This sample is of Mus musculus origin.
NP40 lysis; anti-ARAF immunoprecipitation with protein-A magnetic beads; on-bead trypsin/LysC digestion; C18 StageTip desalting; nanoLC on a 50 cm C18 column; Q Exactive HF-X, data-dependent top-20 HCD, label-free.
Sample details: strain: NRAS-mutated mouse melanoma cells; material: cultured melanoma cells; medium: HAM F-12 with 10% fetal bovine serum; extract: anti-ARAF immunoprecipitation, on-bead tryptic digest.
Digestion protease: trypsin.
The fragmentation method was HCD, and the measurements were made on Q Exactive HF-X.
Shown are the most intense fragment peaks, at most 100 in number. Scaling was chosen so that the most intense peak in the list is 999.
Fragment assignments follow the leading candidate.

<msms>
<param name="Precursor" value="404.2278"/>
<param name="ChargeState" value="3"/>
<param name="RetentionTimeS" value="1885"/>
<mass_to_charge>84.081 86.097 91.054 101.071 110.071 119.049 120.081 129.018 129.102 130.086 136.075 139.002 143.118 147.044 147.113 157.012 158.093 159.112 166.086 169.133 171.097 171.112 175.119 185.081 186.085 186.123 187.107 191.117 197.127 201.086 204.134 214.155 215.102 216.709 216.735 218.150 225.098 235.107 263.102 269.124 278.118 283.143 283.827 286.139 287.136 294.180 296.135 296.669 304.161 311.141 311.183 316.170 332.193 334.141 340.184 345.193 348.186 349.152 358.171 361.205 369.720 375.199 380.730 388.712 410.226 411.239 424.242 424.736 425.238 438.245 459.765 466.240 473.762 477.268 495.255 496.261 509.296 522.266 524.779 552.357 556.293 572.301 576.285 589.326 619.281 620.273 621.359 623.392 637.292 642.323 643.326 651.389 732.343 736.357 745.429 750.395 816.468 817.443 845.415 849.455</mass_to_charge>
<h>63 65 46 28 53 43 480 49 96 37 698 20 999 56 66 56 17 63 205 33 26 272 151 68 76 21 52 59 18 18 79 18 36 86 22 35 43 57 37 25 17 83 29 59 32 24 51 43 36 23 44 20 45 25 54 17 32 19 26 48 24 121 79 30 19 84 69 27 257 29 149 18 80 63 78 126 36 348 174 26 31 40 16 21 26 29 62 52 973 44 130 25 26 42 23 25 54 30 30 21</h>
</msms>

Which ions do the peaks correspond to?
166.09 [y1 +F] | 745.43 [y6] | 816.47 [y7 +A] | 477.27 [y8++ +H] | 171.11 [b2 +VA] | 466.24 [b5 +SHA] | 361.21 [b7++ +VR] | 849.46 [b8 +Q] | 425.24 [b8++] | 473.76 [b9++ +P] | 143.12 [a2] | 438.25 [a5] | 296.14 [internal ASH] | 101.07 [imm(Q)] | 110.07 [imm(H)] | 120.08 [imm(F)]

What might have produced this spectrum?
#1 VASHAVRQPVF 0.99

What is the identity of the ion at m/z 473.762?
m/z 473.762 is due to b9++, that is, the first 9 residues (VASHAVRQP), charge 2+.